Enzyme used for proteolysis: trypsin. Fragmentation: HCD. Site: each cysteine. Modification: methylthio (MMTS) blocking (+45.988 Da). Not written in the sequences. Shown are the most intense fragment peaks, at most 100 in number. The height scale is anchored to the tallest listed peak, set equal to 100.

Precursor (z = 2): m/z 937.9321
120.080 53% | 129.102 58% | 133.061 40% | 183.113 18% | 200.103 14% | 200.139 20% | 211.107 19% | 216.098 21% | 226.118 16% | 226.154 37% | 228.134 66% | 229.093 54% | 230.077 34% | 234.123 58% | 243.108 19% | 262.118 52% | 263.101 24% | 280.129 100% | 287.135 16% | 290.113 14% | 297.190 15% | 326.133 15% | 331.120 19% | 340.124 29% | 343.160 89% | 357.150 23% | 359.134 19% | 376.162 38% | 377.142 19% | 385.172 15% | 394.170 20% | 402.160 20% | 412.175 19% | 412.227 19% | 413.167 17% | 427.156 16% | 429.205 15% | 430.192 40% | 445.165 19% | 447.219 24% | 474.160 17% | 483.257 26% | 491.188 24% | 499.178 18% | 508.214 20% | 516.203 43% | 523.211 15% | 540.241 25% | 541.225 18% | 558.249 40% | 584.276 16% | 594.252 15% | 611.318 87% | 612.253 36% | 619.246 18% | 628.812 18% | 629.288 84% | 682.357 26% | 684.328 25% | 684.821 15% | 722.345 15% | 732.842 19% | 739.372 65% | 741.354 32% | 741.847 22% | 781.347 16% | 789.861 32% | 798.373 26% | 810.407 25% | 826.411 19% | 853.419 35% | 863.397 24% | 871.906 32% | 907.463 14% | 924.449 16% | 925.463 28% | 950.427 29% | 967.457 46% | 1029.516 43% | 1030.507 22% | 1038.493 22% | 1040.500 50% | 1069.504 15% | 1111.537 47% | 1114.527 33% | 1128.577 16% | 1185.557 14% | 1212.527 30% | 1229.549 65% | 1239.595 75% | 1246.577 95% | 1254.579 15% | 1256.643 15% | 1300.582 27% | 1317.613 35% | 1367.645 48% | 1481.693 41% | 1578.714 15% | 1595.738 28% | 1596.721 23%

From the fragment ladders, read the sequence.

The uncharged mass of the precursor at m/z 937.9321 (2+) is 1873.850 Da.

y ladder, starting at 19.018 for water plus a proton, read from the C-terminus:
y1 133.061: +114.043 = N
y2 280.129: +147.068 = F
y3 394.170: +114.041 = N
y4 508.214: +114.044 = N
y(n) 1246.577: +738.363 = an unread stretch
y(n) 1317.613: +71.036 = A
What remains between the final y ion and the whole peptide (MH+)? 557.24 = an unread stretch

b series from the N-terminal end, starting value H+ (1.007):
b2 228.134: +227.127 = a gap (could be A + R, or L/I + N, or Q + V, in either order)
b3 343.160: +115.026 = D
b4 430.192: +87.032 = S
b5 558.249: +128.057 = Q
b6 629.288: +71.039 = A
b(n) 925.463: +296.175 = an unread stretch
b(n) 1040.500: +115.037 = D
b(n) 1111.537: +71.037 = A
b(n) 1239.595: +128.058 = Q
b(n) 1367.645: +128.050 = Q
b(n) 1481.693: +114.048 = N
b(n) 1595.738: +114.045 = N
Spacing between the final b ion and MH+ minus water: 261.11 = a gap (could be F + N, in either order)

What the steps support is [gap 227.127]DSQA[gap 296.175]DAQQNNFN; they leave the rest open.

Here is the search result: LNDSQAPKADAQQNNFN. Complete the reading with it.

Gap 227.127 -> LN (227.127)
Gap 296.175 -> PKA (296.185)
Total: 1873.855 Da calculated, 1873.850 Da from the precursor.

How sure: high, 99%
Assigned peaks: 120.080 (imm(F)) | 133.061 (y1) | 200.103 (internal QA) | 200.139 (a2) | 211.107 (b2-NH3) | 216.098 (internal SQ) | 226.154 (internal PK) | 228.134 (b2) | 229.093 (internal NN) | 230.077 (internal ND) | 243.108 (internal QN) | 262.118 (y2-H2O) | 263.101 (y2-NH3) | 280.129 (y2) | 287.135 (internal SQA) | 297.190 (internal APK) | 326.133 (b3-NH3) | 343.160 (b3) | 357.150 (internal QNN) | 376.162 (y3-H2O) | 377.142 (y3-NH3) | 394.170 (y3) | 402.160 (internal DSQA) | 413.167 (b4-NH3) | 430.192 (b4) | 445.165 (internal NDSQ) | 483.257 (internal PKADA) | 491.188 (y4-NH3) | 508.214 (y4) | 540.241 (b5-H2O) | 541.225 (b5-NH3) | 558.249 (b5) | 611.318 (internal PKADAQ) | 619.246 (y5-NH3) | 629.288 (b6) | 684.328 (b13^2) | 732.842 (b14-NH3^2) | 741.354 (b14^2) | 789.861 (b15-NH3^2) | 798.373 (b15^2) | 863.397 (b16-NH3^2) | 871.906 (b16^2) | 907.463 (b9-H2O) | 925.463 (b9) | 1040.500 (b10) | 1111.537 (b11) | 1229.549 (y11-NH3) | 1239.595 (b12) | 1246.577 (y11) | 1300.582 (y12-NH3) | 1317.613 (y12) | 1367.645 (b13) | 1481.693 (b14) | 1578.714 (b15-NH3) | 1595.738 (b15)